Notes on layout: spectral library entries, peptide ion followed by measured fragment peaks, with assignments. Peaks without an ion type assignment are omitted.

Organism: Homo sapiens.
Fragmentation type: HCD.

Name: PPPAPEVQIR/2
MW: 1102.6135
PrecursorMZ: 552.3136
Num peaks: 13
167.12 5 a2
175.12 3 y1
195.11 5 b2
266.15 4 internal PPA
371.22 25 y6++
455.26 15 y8++
503.79 100 y9++
515.33 7 y4
644.37 7 y5
741.42 50 y6
812.46 7 y7
909.51 69 y8
1006.57 14 y9
Conf.: 99%